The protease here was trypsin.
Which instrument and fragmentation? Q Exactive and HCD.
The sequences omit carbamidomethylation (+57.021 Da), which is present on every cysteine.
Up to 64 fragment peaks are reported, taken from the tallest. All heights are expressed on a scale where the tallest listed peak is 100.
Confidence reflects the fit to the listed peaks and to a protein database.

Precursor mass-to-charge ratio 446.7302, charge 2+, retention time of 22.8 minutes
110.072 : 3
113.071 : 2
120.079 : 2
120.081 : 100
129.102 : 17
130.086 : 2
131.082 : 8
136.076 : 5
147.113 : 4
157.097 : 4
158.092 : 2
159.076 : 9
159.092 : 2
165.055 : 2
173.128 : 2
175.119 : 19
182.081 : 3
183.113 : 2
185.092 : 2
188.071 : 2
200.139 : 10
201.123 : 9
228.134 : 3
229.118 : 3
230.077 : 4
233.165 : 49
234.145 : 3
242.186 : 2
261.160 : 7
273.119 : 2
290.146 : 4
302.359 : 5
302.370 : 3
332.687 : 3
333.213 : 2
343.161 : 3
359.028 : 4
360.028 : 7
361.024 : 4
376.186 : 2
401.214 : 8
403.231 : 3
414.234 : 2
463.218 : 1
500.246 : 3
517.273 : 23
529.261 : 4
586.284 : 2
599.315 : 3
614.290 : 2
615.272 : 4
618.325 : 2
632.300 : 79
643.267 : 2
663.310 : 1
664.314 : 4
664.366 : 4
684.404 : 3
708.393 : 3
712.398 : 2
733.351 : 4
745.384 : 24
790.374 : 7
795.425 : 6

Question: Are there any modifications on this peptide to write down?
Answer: No, nothing to report.

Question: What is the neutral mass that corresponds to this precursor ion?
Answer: That works out to 891.446 Da: (m/z − 1.00728) × 2.

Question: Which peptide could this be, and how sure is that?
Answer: FLDNLDR (0.99)

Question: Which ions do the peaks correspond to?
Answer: imm(F) = 120.08, y5 = 632.30, a2 = 233.17, y6 = 745.38, y4 = 517.27, y1 = 175.12, int. NL-CO = 200.14, int. LD-CO = 201.12, b2 = 261.16, y5-NH3 = 615.27, int. DN = 230.08, y2 = 290.15, int. LD = 229.12, int. NL = 228.13, y3 = 403.23, int. LDN = 343.16, y4-NH3 = 500.25, b3 = 376.19, b5-NH3 = 586.28, y2-NH3 = 273.12, y1-NH3 = 158.09, y5-H2O = 614.29

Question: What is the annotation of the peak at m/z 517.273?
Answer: The ion y4 gives the peak at m/z 517.273; it corresponds to the last 4 residues (NLDR), charge 1+.

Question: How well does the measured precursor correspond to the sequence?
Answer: The calculated m/z is 446.7298, so the error is +0.9 ppm.